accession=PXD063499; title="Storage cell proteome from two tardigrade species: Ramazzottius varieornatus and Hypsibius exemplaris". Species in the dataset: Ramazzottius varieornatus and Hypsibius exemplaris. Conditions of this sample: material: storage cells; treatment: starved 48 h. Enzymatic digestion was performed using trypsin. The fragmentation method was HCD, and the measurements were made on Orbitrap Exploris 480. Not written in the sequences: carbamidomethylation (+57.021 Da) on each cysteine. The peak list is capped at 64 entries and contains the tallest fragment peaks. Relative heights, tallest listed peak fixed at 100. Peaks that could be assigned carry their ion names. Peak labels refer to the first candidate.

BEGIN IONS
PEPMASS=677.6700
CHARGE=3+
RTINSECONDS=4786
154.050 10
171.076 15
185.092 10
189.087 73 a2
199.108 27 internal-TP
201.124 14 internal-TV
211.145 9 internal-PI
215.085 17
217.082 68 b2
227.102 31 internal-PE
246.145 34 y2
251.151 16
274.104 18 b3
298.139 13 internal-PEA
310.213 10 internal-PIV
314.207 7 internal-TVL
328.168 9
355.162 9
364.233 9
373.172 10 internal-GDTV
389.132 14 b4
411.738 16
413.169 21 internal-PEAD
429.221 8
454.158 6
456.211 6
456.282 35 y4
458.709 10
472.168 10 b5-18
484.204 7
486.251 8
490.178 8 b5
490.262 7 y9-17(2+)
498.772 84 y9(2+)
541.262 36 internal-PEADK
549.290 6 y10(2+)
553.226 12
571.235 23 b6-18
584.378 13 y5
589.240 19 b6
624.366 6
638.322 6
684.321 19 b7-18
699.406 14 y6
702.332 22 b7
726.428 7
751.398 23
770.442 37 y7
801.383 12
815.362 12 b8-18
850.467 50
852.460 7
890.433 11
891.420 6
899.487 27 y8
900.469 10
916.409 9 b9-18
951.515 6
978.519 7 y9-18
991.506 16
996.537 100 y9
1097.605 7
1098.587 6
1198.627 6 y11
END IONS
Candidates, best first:
- SEGDTVLMTTPEADKPIVQ | 0.99
Modifications: none | Calculated mass: 2029.9878 Da | Precursor error: +0.2 ppm | Matched intensity: 71% | Bond coverage: 15 of 18 | Termini: one end was not made by the enzyme | Order taken from the database: S1-E2, P16-I17, V18-Q19